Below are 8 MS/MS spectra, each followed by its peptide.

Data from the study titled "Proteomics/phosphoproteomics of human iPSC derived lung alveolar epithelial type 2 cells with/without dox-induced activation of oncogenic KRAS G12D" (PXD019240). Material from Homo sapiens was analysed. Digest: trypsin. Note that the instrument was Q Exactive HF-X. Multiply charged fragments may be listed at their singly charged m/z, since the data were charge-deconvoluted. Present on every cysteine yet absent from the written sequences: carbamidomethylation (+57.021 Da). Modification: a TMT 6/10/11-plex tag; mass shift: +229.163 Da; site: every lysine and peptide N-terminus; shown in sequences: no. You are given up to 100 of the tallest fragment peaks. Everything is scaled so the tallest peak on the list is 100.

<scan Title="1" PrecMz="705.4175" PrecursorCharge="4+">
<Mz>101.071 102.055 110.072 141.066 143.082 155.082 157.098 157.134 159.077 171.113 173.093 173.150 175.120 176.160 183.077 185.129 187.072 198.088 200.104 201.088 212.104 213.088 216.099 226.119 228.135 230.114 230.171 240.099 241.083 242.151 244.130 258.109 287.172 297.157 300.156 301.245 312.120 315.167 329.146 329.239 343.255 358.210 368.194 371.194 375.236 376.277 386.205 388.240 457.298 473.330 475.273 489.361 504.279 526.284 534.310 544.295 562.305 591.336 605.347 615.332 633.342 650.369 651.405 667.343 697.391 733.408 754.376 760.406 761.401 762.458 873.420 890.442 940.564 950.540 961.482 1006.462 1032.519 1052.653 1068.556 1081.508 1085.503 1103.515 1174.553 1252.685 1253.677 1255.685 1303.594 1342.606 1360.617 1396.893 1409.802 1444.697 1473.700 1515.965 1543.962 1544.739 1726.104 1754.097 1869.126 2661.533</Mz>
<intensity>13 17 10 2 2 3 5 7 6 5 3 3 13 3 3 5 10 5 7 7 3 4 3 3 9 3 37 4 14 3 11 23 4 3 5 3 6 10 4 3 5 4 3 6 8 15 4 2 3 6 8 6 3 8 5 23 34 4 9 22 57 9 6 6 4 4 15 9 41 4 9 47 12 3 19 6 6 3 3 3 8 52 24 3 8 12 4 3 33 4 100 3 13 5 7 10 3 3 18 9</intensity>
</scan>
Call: TKHDVKFPLDSTGSELK
Estimated confidence: high
Alternative assignments: none found
Neutral mass: 2817.641 Da
Fragment annotation: imm E 102.055, imm H 110.072, intact tag 230.171, y1 376.277, y2 489.361, y5 762.458, b4 940.564, y7 950.540, b6 1396.893, a7 1515.965, b7 1543.962, a9 1726.104, b9 1754.097, b10 1869.126

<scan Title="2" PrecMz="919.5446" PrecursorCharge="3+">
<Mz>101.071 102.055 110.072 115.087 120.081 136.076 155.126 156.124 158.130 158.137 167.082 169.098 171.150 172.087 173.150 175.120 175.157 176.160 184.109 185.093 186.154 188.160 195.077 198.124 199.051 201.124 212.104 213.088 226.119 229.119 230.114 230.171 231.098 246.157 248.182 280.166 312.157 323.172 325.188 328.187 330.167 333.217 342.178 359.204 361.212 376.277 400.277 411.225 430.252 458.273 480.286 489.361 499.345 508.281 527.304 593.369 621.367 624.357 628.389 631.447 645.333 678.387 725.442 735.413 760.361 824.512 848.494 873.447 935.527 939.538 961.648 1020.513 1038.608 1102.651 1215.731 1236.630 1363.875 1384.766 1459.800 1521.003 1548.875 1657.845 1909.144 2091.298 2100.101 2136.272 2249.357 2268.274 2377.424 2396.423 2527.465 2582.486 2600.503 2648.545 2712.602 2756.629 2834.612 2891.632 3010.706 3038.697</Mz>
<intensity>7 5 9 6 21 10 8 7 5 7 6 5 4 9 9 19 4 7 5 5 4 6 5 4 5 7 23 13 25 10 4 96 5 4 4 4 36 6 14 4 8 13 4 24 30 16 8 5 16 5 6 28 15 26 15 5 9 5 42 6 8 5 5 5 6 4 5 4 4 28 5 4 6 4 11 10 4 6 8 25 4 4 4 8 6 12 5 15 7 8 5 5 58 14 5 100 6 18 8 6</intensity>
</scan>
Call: MFIGGLSWDTTKKDLK
Estimated confidence: very high
Alternative assignments: none found
Neutral mass: 2755.612 Da
Fragment annotation: imm F 120.081, intact tag 230.171, a1 333.217, b1 361.212, y1 376.277, a2 480.286, y2 489.361, b2 508.281, a3 593.369, b3 621.367, b4 678.387, b5 735.413, b6 848.494, b7 935.527, y4 961.648, b9 1236.630, y7 1521.003, y10 1909.144, y13 2136.272, y14 2249.357, b14 2268.274, y15 2396.423, p 2756.629

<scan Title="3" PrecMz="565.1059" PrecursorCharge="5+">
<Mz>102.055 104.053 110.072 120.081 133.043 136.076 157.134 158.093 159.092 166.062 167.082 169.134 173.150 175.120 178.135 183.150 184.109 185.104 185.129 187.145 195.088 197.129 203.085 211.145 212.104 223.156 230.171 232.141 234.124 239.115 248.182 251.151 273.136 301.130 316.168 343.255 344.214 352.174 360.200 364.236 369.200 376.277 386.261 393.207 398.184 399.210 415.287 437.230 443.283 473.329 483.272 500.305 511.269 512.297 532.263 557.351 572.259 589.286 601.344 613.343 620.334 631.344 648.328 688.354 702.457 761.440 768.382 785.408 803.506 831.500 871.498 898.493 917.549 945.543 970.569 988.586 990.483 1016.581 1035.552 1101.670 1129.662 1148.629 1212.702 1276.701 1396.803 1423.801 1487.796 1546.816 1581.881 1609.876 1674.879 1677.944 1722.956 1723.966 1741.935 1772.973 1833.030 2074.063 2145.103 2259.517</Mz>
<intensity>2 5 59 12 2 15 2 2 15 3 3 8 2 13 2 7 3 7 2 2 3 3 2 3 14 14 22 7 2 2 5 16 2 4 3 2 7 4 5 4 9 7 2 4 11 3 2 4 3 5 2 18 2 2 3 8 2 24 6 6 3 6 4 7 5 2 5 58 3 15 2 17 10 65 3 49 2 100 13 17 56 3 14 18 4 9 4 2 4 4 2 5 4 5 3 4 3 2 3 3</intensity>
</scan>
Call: DKENALM[+15.9949]PNWLHLPVGYHGR
Estimated confidence: very high
Alternative assignments: none found
Neutral mass: 2820.493 Da
Fragment annotation: imm E 102.055, imm M 104.053, imm H 110.072, imm Y 136.076, internal AL-CO 157.134, y1-NH3 158.093, imm W 159.092, internal PV-CO 169.134, y1 175.120, internal LP-CO 183.150, internal PN-CO 184.109, y3++ 185.104, internal AL 185.129, internal HG 195.088, internal PV 197.129, internal LP 211.145, internal PN 212.104, internal LH-CO 223.156, intact tag 230.171, y2 232.141, internal LH 251.151, internal NW-CO 273.136, internal NW 301.130, y3-NH3 352.174, internal LHL 364.236, y3 369.200, y7++ 393.207, internal PNW 398.184, internal WLH 437.230, internal PNWL 511.269, y4 532.263, y5-NH3 572.259, y5 589.286, internal PNWLH 648.328, y6 688.354, b2 702.457, y7-NH3 768.382, y7 785.408, a3 803.506, b3 831.500, y8 898.493, a4 917.549, b4 945.543, a5 988.586, b5 1016.581, y9 1035.552, a6 1101.670, b6 1129.662, y10 1148.629, b7-CH4SO 1212.702, b7 1276.701, b9-CH4SO 1423.801, b9 1487.796, b10-CH4SO 1609.876, b11-CH4SO 1722.956, b11-CH4SO 13C 1723.966, y15-CH4SO 1741.935

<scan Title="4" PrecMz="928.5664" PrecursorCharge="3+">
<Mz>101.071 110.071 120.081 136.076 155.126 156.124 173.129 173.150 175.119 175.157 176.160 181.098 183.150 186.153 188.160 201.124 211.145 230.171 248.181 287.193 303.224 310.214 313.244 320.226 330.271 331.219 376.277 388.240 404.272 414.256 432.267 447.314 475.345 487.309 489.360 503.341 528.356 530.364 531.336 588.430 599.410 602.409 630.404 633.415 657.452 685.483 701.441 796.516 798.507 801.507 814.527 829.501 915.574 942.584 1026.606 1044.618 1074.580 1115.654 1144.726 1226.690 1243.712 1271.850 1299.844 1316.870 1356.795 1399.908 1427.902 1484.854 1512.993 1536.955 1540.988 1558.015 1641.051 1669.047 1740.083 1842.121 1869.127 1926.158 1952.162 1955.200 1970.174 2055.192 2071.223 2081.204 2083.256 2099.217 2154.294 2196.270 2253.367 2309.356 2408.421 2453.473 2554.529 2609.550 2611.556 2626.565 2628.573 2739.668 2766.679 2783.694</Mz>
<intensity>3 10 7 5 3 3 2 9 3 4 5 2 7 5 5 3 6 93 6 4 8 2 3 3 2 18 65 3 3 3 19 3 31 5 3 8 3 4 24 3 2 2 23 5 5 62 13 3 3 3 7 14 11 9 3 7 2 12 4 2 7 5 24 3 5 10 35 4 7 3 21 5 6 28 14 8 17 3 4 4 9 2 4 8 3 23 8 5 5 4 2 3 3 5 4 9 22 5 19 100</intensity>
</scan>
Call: TTVVAQLKQLQAETEPIVK
Estimated confidence: very high
Alternative assignments: none found
Neutral mass: 2782.677 Da
Fragment annotation: imm Q 101.071, internal TV-CO 173.129, internal PI-CO 183.150, internal TV 201.124, internal PI 211.145, intact tag 230.171, a1 303.224, internal PIV 310.214, b1 331.219, y1 376.277, a2 404.272, b2-H2O 414.256, b2 432.267, y2 475.345, a3 503.341, b3 531.336, y3 588.430, internal QLK 599.410, a4 602.409, b4 630.404, y4 685.483, b5 701.441, y5-H2O 796.516, a6 801.507, y5 814.527, b6 829.501, y6 915.574, b7 942.584, y7-H2O 1026.606, y7 1044.618, y8 1115.654, y9-NH3 1226.690, y9 1243.712, a8 1271.850, b8 1299.844, y10 1356.795, a9 1399.908, b9 1427.902, y11 1484.854, a10 1512.993, b10 1540.988, a11 1641.051, b11 1669.047, b12 1740.083, y12 1842.121, b13 1869.127, b14-H2O 1952.162, y13 1955.200, b14 1970.174, a15 2071.223, b15-H2O 2081.204, y14 2083.256, b15 2099.217, y15 2154.294, b16 2196.270, y16 2253.367, b17 2309.356, b18 2408.421, y18 2453.473, p 2783.694

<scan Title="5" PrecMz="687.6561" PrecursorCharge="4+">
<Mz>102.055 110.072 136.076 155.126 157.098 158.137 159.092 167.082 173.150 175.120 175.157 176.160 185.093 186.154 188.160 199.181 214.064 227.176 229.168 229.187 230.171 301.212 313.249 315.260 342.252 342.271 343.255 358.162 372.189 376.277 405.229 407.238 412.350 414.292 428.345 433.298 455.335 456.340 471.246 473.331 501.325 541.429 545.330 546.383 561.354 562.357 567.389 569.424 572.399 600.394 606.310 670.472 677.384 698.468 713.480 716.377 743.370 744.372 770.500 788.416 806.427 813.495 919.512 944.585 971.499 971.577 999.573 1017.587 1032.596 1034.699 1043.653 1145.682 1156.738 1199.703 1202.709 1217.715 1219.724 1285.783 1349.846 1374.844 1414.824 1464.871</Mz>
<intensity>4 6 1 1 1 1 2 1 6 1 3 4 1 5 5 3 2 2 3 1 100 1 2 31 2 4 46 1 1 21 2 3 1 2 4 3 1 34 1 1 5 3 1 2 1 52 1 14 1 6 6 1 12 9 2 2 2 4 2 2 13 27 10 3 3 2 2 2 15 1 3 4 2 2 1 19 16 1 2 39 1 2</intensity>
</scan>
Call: LASVLGSEPSLDSEVTSKLK
Estimated confidence: very high
Alternative assignments: none found
Neutral mass: 2746.595 Da
Fragment annotation: imm E 102.055, intact tag 230.171, a1 315.260, b1 343.255, y1 376.277, b2 414.292, a3 473.331, b3 501.325, y6++ 567.389, a4 572.399, b4 600.394, b5 713.480, b6 770.500, y5 1034.699, y8 1349.846, y9 1464.871

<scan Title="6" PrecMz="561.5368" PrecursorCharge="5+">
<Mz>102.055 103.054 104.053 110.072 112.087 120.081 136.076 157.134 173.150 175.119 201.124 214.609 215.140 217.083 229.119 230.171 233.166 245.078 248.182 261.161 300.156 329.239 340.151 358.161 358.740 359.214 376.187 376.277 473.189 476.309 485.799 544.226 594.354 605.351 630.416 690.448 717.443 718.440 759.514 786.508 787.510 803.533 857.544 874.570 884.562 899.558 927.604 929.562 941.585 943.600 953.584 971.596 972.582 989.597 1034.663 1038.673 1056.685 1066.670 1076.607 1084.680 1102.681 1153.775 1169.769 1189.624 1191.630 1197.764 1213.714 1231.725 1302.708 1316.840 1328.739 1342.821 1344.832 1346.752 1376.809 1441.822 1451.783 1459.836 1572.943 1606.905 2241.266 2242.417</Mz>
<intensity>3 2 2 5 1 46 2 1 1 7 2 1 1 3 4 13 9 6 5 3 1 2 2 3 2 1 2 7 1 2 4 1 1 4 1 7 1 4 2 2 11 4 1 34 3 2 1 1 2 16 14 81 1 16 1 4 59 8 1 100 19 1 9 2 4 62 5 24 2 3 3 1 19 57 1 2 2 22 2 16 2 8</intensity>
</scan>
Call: EKAPSIIFIDELDAIGTKR
Estimated confidence: very high
Alternative assignments: none found
Neutral mass: 2802.648 Da
Fragment annotation: imm E 102.055, imm R-NH3 112.087, imm F 120.081, y1 175.119, internal SI 201.124, internal DE-CO 217.083, internal ID 229.119, intact tag 230.171, internal IF-CO 233.166, internal DE 245.078, internal IF 261.161, internal LDA 300.156, internal IDE-H2O 340.151, internal IDE 358.161, b2++ 358.740, b1 359.214, internal FID 376.187, internal DELD 473.189, y4 690.448, a3 759.514, y5-NH3 786.508, b3 787.510, y5 803.533, y6-NH3 857.544, y6 874.570, b4 884.562, a5 943.600, b5-H2O 953.584, b5 971.596, y7 989.597, a6 1056.685, b6-H2O 1066.670, b6 1084.680, y8 1102.681, a7 1169.769, b7 1197.764, y9-H2O 1213.714, y9 1231.725, a8 1316.840, y10-H2O 1328.739, b8 1344.832, y10 1346.752, y11-H2O 1441.822, y11 1459.836, b10 1572.943, y12 1606.905

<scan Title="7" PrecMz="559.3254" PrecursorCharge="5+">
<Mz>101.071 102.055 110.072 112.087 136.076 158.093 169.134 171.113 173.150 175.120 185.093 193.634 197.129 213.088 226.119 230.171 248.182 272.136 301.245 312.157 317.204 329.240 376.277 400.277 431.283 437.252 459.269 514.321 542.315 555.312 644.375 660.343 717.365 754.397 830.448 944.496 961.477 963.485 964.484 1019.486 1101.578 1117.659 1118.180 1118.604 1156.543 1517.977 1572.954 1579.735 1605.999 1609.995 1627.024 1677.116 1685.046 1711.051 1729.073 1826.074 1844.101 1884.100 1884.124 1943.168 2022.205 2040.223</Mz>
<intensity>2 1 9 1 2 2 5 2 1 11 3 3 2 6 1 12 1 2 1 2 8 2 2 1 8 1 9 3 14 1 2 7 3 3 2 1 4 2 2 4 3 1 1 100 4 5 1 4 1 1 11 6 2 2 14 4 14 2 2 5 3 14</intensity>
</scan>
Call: SPQPDPVDTPASTKQRPKR
Estimated confidence: high
Alternative assignments: none found
Neutral mass: 2791.591 Da
Fragment annotation: imm Q 101.071, imm R-NH3 112.087, y1-NH3 158.093, y1 175.120, intact tag 230.171, b1 317.204, a3 514.321, b3 542.315, b5 754.397, y10-NH3 1609.995, y10 1627.024, y11-NH3 1711.051, y12-NH3 1826.074, y14-NH3 2022.205

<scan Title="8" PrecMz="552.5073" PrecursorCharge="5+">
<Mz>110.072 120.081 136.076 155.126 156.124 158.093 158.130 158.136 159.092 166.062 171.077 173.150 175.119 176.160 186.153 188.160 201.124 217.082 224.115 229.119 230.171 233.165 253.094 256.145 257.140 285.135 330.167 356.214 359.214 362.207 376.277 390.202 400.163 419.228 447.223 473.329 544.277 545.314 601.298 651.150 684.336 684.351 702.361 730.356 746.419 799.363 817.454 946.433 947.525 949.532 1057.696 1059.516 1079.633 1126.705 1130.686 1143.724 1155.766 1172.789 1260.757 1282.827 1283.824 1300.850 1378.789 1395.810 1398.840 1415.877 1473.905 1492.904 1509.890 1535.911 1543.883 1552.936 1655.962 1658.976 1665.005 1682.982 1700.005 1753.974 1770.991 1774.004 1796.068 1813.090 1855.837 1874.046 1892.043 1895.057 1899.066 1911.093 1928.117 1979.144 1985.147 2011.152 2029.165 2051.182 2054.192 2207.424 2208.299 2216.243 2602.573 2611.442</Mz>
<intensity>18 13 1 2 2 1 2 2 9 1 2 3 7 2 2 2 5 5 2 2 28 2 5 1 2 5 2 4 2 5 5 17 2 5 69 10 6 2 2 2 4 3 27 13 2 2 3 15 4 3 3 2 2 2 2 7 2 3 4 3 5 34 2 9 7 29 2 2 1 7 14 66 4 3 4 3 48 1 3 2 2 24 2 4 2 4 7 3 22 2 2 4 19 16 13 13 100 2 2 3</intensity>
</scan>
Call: CGPWTDLFHDQSVKRPK
Estimated confidence: very high
Alternative assignments: none found
Neutral mass: 2757.500 Da
Fragment annotation: imm H 110.072, imm F 120.081, imm W 159.092, internal DL-CO 201.124, internal TD 217.082, internal DL 229.119, intact tag 230.171, internal HD 253.094, internal FH-CO 257.140, internal FH 285.135, internal TDL 330.167, a1 362.207, y1 376.277, b1 390.202, internal FHD 400.163, a2 419.228, b2 447.223, y2 473.329, b3 544.277, a4 702.361, b4 730.356, b6 946.433, b7 1059.516, y6-NH3 1155.766, y6 1172.789, y7-NH3 1283.824, y7 1300.850, y8-NH3 1398.840, y8 1415.877, y9-NH3 1535.911, y9 1552.936, y10-NH3 1682.982, y10 1700.005, y11-NH3 1796.068, y11 1813.090, y12-NH3 1911.093, y12 1928.117, y13-H2O 2011.152, y13 2029.165